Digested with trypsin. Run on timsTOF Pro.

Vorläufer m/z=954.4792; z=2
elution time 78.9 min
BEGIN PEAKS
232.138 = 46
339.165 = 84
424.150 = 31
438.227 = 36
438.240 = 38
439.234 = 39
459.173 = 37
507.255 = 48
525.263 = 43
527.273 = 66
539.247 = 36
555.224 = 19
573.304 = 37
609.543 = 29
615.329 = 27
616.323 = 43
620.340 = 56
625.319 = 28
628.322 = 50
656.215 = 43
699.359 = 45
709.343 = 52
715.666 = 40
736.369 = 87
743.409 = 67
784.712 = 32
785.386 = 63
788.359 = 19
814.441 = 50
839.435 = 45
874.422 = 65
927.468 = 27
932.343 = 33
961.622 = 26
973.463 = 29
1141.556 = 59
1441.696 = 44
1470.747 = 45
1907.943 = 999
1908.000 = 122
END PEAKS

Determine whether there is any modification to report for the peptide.
Yes, modified as follows: cyclisation to pyroglutamate on the N-terminus.

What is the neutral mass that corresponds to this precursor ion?
Using (m/z − 1.00728) × 2, the mass is 1906.944 Da.

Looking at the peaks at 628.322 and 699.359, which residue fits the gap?
The separation is 71.037, consistent with alanine (A) at residue mass 71.037.

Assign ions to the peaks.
{"y4": 527.273, "y5": 628.322, "y6": 699.359, "y8": 927.468, "y10": 1141.556, "y13": 1470.747, "y14(2+)": 785.386, "b3": 339.165, "b4": 438.240, "b5": 525.263, "b5-H2O": 507.255, "b6-H2O": 620.340, "prec": 1907.943, "int(EDVD)": 459.173}

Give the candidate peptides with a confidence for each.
{"(-17.03)-QQVVSIEDVDLATGHWK": "secure"}

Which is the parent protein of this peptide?
Thrombospondin 1b (A0A8C7Q6Z0, Oncorhynchus mykiss), residues 133 to 149; number of other genes with the same peptide: 13.

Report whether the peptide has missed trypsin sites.
It has none.

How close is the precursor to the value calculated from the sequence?
The error is +0.7 ppm, given a calculated m/z of 954.4785.

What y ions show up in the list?
y4, y5, y6, y8, y10, y13 and y14.